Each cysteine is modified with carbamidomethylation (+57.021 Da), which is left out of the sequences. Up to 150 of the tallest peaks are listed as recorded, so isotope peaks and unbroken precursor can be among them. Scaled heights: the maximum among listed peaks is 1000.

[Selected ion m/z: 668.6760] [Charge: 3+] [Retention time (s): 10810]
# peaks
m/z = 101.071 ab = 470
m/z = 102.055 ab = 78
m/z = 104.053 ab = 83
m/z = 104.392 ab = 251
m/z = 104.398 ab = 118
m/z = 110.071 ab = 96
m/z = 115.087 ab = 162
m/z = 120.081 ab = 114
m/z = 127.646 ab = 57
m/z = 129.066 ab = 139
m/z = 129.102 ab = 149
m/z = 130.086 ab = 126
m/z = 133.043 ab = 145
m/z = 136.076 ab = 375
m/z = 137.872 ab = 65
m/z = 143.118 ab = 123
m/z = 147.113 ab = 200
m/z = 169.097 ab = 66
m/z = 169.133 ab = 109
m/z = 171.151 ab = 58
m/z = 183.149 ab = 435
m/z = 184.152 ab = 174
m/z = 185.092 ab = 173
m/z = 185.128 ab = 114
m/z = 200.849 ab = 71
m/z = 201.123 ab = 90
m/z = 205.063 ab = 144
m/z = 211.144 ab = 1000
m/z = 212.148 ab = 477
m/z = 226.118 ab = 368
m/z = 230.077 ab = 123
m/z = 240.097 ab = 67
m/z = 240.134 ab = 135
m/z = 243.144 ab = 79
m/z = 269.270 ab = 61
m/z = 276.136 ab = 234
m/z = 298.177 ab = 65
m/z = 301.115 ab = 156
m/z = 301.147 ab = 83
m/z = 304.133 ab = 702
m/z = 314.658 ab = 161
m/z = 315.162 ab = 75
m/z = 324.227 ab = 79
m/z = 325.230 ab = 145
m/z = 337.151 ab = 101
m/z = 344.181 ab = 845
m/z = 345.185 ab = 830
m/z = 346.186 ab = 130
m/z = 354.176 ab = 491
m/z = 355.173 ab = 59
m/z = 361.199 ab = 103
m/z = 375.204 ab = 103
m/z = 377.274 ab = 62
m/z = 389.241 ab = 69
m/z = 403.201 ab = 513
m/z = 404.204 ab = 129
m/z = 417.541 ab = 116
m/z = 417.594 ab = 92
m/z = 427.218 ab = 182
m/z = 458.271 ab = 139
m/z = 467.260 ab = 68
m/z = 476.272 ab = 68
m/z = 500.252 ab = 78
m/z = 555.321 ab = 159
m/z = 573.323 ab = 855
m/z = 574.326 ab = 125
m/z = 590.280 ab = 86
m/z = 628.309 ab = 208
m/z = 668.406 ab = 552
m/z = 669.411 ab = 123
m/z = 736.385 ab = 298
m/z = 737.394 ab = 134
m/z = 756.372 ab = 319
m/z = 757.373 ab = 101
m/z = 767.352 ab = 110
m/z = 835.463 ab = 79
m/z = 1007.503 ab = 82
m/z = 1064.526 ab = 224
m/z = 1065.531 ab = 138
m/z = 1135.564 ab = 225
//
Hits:
  M(ox)GVVPQQLAGGDVYPSLEK, 99%
Precursor error: +1.4 ppm
Share of listed intensity explained: 47%
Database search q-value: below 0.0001
Organism: Bordetella bronchiseptica
Neutral mass: 2003.006 Da
Order taken from the database: M1-G2, G11-D12, L17-E18
Assignments:
immonium Q 101.07
immonium E 102.06
immonium M 104.05
y1-H2O 129.10
y1-NH3 130.09
immonium Y 136.08
y1 147.11
b2 205.06
internal GGD 230.08
b3-CH4SO 240.13
a3 276.14
internal PSL 298.18
internal AGGD 301.12
b3 304.13
internal PQQ 354.18
a4 375.20
y3 389.24
b4 403.20
b4 isotope 404.20
internal PSLE 427.22
internal PQQL 467.26
y4 476.27
b5 500.25
y5-H2O 555.32
y5 573.32
y5 isotope 574.33
b6 628.31
y6 736.39
y6 isotope 737.39
b7 756.37
b7 isotope 757.37
y7 835.46
y9 1007.50
y10 1064.53
y10 isotope 1065.53
y11 1135.56

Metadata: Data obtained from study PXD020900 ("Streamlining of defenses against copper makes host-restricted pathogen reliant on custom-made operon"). The specimen is from Bordetella bronchiseptica. The study examines how Bordetella species cope with copper excess. Bacteria grown in Stainer-Scholte medium with or without 2 mM CuSO4 were analysed by shotgun proteomics of soluble and insoluble fractions to find copper-induced proteins. For digestion, trypsin was used. Instrument | Q Exactive.